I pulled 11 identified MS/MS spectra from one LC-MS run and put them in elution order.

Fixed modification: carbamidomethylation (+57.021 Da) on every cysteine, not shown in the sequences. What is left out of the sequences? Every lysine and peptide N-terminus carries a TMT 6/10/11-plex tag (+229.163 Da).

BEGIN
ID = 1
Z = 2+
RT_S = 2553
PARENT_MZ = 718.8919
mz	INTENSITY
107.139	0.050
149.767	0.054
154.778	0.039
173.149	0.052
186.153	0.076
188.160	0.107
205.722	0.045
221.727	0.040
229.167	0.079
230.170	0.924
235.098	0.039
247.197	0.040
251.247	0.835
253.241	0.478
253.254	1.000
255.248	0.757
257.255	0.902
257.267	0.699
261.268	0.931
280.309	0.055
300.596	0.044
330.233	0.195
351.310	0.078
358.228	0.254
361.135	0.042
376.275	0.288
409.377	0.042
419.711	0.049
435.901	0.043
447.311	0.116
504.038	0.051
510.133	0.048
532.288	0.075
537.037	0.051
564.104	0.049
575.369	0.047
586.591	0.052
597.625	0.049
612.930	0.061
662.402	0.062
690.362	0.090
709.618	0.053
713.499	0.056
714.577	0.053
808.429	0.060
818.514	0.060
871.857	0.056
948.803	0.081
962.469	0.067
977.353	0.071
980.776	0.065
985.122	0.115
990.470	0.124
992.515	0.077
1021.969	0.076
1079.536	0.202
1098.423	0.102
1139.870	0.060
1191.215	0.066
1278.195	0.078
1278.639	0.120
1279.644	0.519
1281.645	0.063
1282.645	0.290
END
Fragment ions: 376.28 -> y1; 447.31 -> y2; 575.37 -> y3; 662.40 -> y4; 992.52 -> y8; 358.23 -> b1; 532.29 -> b3; 990.47 -> b8; 330.23 -> a1; 962.47 -> a8; 230.17 -> intact tag
Likeliest peptide: QSSGEGSQAK
Assignment confidence: fairly confident
Precursor error: +1.4 ppm | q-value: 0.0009

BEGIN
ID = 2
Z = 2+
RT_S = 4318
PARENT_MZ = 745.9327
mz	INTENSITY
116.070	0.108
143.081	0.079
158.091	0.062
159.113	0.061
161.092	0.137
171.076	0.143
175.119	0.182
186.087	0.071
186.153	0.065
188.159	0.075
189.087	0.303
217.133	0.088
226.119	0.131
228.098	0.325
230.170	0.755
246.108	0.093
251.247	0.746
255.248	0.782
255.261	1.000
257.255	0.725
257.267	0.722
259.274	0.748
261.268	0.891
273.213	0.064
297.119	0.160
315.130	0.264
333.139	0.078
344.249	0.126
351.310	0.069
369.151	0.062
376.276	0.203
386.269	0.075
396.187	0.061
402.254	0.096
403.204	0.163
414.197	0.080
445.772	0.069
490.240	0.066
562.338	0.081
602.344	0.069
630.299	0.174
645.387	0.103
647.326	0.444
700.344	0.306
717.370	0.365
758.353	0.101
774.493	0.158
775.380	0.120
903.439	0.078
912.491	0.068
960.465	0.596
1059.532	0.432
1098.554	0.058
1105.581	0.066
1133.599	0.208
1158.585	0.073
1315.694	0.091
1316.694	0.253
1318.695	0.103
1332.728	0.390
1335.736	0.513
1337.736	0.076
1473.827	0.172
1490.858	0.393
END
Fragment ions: 376.28 -> y1; 562.34 -> y3; 774.49 -> y5; 1105.58 -> y8; 386.27 -> b1; 602.34 -> b3; 717.37 -> b4; 700.34 -> b4-NH3; 912.49 -> b6-NH3; 1098.55 -> b8-NH3; 1490.86 -> p; 230.17 -> intact tag
Likeliest peptide: RSEDVLGEK
Assignment confidence: fairly confident
Precursor error: +0.2 ppm | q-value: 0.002

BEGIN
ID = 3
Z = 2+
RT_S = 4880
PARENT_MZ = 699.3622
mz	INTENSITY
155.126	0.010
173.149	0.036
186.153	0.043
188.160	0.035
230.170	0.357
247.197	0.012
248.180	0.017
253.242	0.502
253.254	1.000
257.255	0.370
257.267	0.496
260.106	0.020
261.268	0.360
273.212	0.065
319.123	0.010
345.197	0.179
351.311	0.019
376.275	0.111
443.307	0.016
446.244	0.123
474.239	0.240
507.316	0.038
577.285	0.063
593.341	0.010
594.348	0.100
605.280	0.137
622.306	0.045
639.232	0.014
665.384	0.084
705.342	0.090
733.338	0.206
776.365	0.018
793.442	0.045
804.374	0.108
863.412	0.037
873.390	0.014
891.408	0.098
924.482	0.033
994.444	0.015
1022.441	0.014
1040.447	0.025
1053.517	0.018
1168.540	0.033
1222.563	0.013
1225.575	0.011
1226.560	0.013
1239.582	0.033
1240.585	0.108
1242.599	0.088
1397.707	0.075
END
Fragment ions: 376.28 -> y1; 507.32 -> y2; 594.35 -> y3; 665.38 -> y4; 793.44 -> y5; 924.48 -> y6; 1053.52 -> y7; 345.20 -> b1; 474.24 -> b2; 605.28 -> b3; 733.34 -> b4; 804.37 -> b5; 891.41 -> b6; 1022.44 -> b7; 873.39 -> b6-H2O; 446.24 -> a2; 577.29 -> a3; 705.34 -> a4; 863.41 -> a6; 1397.71 -> p; 230.17 -> intact tag
Likeliest peptide: DEMQASMK
Assignment confidence: confident
Precursor error: +0.2 ppm | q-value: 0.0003

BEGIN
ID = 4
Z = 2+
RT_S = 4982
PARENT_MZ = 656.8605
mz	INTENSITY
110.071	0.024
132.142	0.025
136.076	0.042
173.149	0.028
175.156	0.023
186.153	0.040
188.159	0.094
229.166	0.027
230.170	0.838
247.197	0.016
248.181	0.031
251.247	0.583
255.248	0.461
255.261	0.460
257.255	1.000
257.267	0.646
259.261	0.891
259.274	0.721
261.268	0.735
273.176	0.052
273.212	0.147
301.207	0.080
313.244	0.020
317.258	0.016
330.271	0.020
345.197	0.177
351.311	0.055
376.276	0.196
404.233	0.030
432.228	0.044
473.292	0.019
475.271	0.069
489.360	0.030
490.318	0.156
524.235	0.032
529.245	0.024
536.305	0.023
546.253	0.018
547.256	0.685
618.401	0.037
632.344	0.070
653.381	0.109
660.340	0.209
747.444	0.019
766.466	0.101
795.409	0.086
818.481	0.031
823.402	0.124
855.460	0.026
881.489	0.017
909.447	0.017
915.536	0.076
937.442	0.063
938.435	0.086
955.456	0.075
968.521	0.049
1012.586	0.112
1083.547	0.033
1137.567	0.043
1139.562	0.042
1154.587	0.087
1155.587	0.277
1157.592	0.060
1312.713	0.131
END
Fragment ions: 376.28 -> y1; 490.32 -> y2; 653.38 -> y3; 766.47 -> y4; 881.49 -> y5; 968.52 -> y6; 345.20 -> b1; 432.23 -> b2; 547.26 -> b3; 660.34 -> b4; 823.40 -> b5; 937.44 -> b6; 473.29 -> y2-NH3; 529.25 -> b3-H2O; 404.23 -> a2; 632.34 -> a4; 795.41 -> a5; 909.45 -> a6; 1312.71 -> p; 136.08 -> immonium Y; 230.17 -> intact tag
Likeliest peptide: DSDLYNK
Assignment confidence: confident
Precursor error: -0.9 ppm | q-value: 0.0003

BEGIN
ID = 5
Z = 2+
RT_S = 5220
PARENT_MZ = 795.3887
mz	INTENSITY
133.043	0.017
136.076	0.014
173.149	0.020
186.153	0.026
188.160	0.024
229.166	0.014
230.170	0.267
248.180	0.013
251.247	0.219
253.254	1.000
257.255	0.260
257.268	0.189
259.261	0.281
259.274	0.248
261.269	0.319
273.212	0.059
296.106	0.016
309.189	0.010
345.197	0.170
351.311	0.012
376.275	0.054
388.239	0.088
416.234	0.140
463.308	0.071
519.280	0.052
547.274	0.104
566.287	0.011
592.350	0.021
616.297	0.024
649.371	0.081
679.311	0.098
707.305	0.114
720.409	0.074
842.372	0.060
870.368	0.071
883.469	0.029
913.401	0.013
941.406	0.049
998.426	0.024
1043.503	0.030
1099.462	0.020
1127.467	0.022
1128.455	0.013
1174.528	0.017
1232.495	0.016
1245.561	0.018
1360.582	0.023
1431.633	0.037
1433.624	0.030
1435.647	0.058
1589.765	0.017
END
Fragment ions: 376.28 -> y1; 463.31 -> y2; 592.35 -> y3; 649.37 -> y4; 720.41 -> y5; 883.47 -> y6; 1043.50 -> y7; 345.20 -> b1; 416.23 -> b2; 547.27 -> b3; 707.31 -> b4; 870.37 -> b5; 941.41 -> b6; 998.43 -> b7; 1127.47 -> b8; 388.24 -> a2; 519.28 -> a3; 679.31 -> a4; 842.37 -> a5; 1589.77 -> p; 133.04 -> immonium C(cam); 136.08 -> immonium Y; 230.17 -> intact tag
Likeliest peptide: DAMCYAGESK
Assignment confidence: confident
Precursor error: -0.2 ppm | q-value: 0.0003

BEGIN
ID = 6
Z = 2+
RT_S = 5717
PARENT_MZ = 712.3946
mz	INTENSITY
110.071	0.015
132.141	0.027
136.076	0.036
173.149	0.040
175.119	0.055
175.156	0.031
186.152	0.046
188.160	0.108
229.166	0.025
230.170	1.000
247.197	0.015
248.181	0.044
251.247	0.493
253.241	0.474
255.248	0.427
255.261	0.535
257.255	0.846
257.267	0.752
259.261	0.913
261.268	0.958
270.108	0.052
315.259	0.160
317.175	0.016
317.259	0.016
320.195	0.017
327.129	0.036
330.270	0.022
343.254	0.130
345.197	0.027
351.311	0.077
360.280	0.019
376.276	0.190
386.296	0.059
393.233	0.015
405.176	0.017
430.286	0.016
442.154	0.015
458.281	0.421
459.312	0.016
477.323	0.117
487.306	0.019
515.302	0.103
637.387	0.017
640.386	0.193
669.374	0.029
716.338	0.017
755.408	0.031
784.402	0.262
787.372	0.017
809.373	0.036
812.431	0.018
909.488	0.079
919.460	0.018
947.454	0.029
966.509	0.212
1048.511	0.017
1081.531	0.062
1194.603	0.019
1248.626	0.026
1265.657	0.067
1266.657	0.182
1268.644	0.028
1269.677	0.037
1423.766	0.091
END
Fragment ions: 376.28 -> y1; 477.32 -> y2; 640.39 -> y3; 755.41 -> y4; 812.43 -> y5; 909.49 -> y6; 966.51 -> y7; 1081.53 -> y8; 343.25 -> b1; 458.28 -> b2; 515.30 -> b3; 669.37 -> b5; 784.40 -> b6; 947.45 -> b7; 1048.51 -> b8; 459.31 -> y2-H2O; 315.26 -> a1; 430.29 -> a2; 487.31 -> a3; 270.11 -> internal DGP; 327.13 -> internal DGPG; 136.08 -> immonium Y; 230.17 -> intact tag
Likeliest peptide: LDGPGDYTK
Assignment confidence: confident
Precursor error: -1.0 ppm | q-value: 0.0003

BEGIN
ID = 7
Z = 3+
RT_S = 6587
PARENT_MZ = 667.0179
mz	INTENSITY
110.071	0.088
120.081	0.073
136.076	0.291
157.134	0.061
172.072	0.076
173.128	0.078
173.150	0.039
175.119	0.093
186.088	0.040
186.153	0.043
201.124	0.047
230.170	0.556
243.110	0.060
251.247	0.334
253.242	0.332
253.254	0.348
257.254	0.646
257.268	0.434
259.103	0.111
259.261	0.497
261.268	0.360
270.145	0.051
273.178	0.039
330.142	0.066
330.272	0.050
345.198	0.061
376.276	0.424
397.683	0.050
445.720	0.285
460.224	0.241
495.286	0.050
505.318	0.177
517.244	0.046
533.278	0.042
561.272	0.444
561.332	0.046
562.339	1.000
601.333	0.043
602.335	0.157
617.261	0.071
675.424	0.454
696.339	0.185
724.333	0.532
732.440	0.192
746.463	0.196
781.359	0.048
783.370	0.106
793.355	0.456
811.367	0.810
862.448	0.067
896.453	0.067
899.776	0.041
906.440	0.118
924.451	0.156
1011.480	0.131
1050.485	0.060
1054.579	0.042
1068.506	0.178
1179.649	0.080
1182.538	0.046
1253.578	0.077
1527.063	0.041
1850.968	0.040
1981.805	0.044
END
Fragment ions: 376.28 -> y1; 505.32 -> y2; 562.34 -> y3; 675.42 -> y4; 746.46 -> y5; 345.20 -> b1; 460.22 -> b2; 561.27 -> b3; 724.33 -> b4; 811.37 -> b5; 924.45 -> b6; 1011.48 -> b7; 1068.51 -> b8; 1182.54 -> b9; 1253.58 -> b10; 793.36 -> b5-H2O; 906.44 -> b6-H2O; 1050.49 -> b8-H2O; 533.28 -> a3; 696.34 -> a4; 783.37 -> a5; 896.45 -> a6; 172.07 -> internal GN; 173.13 -> internal SL-CO; 186.09 -> internal NA; 201.12 -> internal SL; 243.11 -> internal GNA; 259.10 -> internal SGN; 330.14 -> internal SGNA; 136.08 -> immonium Y; 230.17 -> intact tag
Likeliest peptide: DDTYSLSGNAAIGEK
Assignment confidence: confident
Precursor error: +0.4 ppm | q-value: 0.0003

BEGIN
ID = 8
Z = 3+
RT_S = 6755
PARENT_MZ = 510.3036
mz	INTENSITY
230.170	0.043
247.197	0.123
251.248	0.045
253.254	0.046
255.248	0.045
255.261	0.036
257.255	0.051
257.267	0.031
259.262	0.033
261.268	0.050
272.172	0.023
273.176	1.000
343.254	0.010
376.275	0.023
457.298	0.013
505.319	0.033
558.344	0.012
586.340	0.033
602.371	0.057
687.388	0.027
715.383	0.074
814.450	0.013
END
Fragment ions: 376.28 -> y1; 505.32 -> y2; 602.37 -> y3; 343.25 -> b1; 457.30 -> b2; 586.34 -> b3; 715.38 -> b4; 814.45 -> b5; 558.34 -> a3; 687.39 -> a4; 230.17 -> intact tag
Likeliest peptide: LNEEVLPEK
Assignment confidence: fairly confident
Precursor error: -1.6 ppm | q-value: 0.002

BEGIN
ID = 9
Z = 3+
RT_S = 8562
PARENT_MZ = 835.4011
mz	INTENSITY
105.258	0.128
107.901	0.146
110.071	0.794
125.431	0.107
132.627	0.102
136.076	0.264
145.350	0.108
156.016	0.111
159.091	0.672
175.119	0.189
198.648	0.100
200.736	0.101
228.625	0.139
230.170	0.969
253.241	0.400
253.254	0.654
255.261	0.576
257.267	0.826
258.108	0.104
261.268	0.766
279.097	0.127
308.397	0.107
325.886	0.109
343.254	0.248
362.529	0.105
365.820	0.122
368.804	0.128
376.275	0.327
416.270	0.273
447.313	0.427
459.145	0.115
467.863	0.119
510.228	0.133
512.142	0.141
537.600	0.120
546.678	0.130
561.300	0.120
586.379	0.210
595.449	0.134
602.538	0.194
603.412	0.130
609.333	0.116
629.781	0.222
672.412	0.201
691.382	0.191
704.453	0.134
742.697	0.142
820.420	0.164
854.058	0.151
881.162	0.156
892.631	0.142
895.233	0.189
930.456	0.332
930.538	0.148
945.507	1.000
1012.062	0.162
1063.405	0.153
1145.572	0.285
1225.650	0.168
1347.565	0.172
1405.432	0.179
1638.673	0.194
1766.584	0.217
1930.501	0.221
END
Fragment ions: 376.28 -> y1; 447.31 -> y2; 691.38 -> y4; 820.42 -> y5; 343.25 -> b1; 672.41 -> b4; 945.51 -> b7; 136.08 -> immonium Y; 159.09 -> immonium W; 230.17 -> intact tag
Likeliest peptide: LLSEASDWM(+15.99)YDQEEDAK
Assignment confidence: fairly confident
Precursor error: -0.6 ppm | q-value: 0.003

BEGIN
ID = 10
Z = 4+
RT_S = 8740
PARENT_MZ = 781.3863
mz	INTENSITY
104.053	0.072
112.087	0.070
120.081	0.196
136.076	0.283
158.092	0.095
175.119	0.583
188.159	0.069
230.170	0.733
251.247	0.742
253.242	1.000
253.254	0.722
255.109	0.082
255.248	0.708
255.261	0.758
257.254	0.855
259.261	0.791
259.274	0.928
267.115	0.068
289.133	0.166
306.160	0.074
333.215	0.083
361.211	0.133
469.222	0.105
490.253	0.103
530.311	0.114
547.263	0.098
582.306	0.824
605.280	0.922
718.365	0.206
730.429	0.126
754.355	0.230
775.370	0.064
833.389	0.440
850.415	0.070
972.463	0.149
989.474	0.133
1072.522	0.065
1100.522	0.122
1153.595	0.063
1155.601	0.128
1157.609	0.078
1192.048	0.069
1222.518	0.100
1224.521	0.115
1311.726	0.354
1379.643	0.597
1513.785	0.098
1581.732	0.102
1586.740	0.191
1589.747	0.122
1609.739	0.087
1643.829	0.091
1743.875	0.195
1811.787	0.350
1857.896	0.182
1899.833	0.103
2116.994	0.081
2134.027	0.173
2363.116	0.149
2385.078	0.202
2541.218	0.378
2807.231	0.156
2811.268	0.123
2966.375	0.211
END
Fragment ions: 175.12 -> y1; 306.16 -> y2; 469.22 -> y3; 582.31 -> y4; 754.36 -> y6; 1311.73 -> y9; 1513.79 -> y11; 1743.88 -> y13; 2134.03 -> y16; 361.21 -> b1; 490.25 -> b2; 605.28 -> b3; 718.37 -> b4; 833.39 -> b5; 1379.64 -> b9; 1609.74 -> b11; 1811.79 -> b13; 2541.22 -> b18; 158.09 -> y1-NH3; 289.13 -> y2-NH3; 2116.99 -> y16-NH3; 972.46 -> b6-NH3; 1100.52 -> b7-NH3; 333.22 -> a1; 1581.73 -> a11; 530.31 -> internal KGD; 547.26 -> internal DRQF; 104.05 -> immonium M; 112.09 -> immonium R-NH3; 120.08 -> immonium F; 136.08 -> immonium Y; 230.17 -> intact tag
Likeliest peptide: MEDIDRQFDTESDSLKGDLYMR
Assignment confidence: confident
Precursor error: +1.9 ppm | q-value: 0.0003

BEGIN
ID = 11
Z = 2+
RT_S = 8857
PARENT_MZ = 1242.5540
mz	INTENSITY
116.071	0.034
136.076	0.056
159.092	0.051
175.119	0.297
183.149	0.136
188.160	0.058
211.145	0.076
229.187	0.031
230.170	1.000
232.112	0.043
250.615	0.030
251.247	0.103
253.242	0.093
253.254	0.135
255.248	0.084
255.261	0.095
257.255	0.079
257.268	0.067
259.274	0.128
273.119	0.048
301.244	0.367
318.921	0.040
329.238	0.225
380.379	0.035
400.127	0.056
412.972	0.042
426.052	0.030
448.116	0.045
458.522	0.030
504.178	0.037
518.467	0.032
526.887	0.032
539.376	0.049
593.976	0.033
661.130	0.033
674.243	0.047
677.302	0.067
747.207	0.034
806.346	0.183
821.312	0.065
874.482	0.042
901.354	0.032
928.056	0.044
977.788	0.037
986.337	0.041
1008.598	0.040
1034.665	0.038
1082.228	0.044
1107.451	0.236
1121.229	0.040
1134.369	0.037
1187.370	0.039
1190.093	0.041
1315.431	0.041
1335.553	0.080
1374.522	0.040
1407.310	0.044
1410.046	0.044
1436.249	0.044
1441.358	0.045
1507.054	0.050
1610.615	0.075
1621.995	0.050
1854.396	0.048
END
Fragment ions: 175.12 -> y1; 677.30 -> y5; 806.35 -> y6; 1107.45 -> y8; 1335.55 -> y10; 1610.62 -> y12; 329.24 -> b1; 539.38 -> b3; 874.48 -> b6; 273.12 -> y2-NH3; 301.24 -> a1; 448.12 -> internal GDCD; 504.18 -> internal DCDI; 136.08 -> immonium Y; 159.09 -> immonium W; 230.17 -> intact tag
Likeliest peptide: VPLYGDCDIDWDEQCVDR
Assignment confidence: fairly confident
Precursor error: -0.1 ppm | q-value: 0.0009

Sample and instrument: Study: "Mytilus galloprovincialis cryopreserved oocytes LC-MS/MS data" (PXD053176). Organism of origin: Mytilus galloprovincialis. Experimental condition: material: oocytes; multiplexed conditions: seawater control, DMSO 1.5 M, ethylene glycol 1.5 M, each cryoprotectant with flash freezing or monitored slow freezing; fraction: 3. The protease here was trypsin. The measurements were made on LTQ Orbitrap Elite.